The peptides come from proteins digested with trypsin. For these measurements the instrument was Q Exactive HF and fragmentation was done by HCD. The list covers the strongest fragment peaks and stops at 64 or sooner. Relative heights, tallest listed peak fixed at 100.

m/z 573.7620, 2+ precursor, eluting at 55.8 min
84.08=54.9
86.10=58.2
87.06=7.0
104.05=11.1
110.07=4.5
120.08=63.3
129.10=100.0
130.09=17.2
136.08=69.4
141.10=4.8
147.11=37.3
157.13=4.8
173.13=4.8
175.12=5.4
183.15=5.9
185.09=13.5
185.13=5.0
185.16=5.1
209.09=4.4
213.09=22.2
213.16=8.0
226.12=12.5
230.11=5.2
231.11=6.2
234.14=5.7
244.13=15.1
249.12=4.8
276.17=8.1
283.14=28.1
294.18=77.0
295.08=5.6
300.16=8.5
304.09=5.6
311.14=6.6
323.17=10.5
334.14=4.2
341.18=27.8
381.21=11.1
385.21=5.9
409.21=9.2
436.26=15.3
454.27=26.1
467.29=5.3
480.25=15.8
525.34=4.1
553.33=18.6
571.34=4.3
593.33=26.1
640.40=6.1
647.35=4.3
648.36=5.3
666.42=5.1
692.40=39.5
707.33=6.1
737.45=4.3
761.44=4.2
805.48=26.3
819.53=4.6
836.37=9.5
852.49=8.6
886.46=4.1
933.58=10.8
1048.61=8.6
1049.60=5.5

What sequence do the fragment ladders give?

Precursor record: m/z 573.7620 | charge 2+ | neutral mass 1145.509 Da.

y series, read from the C-terminus, beginning at water plus a proton (19.018):
y1 147.11: +128.09 = K
y2 234.14: +87.03 = S
y3 381.21: +147.07 = F
y5 707.33: +326.12 = maybe Y + Y
y6 836.37: +129.04 = E
Intact peptide (MH+) less the final y ion: 310.15 = possibly F + Y (order not shown)

The steps fix [310.15 Da]E[326.12 Da]FSK, where a mass stands for residues that they leave open.

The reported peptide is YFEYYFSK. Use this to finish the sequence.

310.15 = YF (calculated 310.132)
326.12 = YY (calculated 326.127)
The peptide's calculated mass is 1145.507 Da.

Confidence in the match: high
Marked peaks:
| m/z | ion |
|---|---|
| 147.11 | y1 |
| 234.14 | y2 |
| 381.21 | y3 |
| 707.33 | y5 |
| 836.37 | y6 |
| 311.14 | b2 |
| 129.10 | y1-H2O |
| 130.09 | y1-NH3 |
| 283.14 | a2 |
| 84.08 | Imm-K-NH3 |
| 120.08 | Imm-F |
| 136.08 | Imm-Y |